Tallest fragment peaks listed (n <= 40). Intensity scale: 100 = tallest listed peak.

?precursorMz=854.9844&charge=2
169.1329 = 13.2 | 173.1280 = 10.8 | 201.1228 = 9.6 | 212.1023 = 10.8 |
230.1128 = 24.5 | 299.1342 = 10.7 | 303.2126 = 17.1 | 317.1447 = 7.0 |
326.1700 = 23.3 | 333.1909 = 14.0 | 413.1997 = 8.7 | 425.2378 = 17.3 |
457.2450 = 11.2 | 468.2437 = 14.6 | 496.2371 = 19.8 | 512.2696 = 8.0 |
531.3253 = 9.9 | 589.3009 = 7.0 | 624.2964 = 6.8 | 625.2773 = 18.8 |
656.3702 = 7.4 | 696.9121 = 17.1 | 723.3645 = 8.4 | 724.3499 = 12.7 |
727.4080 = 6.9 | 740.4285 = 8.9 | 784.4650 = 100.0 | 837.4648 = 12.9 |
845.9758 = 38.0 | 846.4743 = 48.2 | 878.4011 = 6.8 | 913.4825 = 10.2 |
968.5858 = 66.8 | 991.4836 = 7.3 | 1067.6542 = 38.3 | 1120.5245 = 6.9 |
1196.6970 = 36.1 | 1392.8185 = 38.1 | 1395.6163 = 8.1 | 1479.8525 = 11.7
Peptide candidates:
1) QTSPVEVIAPGVIDRK (confidence 0.99)
Monoisotopic mass: 1707.9519 Da | Intensity explained: 79% | Cleavages seen: 8 of 15 | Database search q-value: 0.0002
Peak labels: b2-H2O+ at 212.10, b2+ at 230.11, b3-H2O+ at 299.13, y2+ at 303.21, b3+ at 317.14, PVE internal at 326.17, SPVE internal at 413.20, PVEV internal at 425.24, b5-NH3+ at 496.24, y4+ at 531.33, b6-H2O+ at 624.30, b6-NH3+ at 625.28, y13++ at 696.91, b7-H2O+ at 723.36, b7-NH3+ at 724.35, y14++ at 740.43, y7+ at 784.47, p-H2O++ at 845.98, p-NH3++ at 846.47, y9+ at 968.59, y10+ at 1067.65, y11+ at 1196.70, y13+ at 1392.82, y14+ at 1479.85

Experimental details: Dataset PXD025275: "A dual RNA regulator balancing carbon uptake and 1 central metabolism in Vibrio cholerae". The sample analysed here came from Vibrio cholerae O1 biovar El Tor str. N16961. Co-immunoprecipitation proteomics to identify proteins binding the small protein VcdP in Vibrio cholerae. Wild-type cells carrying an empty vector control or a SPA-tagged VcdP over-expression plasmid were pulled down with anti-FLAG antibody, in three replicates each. Conditions of this sample: material: cell lysate immunoprecipitate; genotype: wild type with SPA-tagged vcdP over-expression plasmid; treatment: anti-FLAG pull-down; medium: LB; time: mid-log phase. Peptides were generated by digestion with trypsin. How were the spectra acquired? On Q Exactive Plus, using HCD.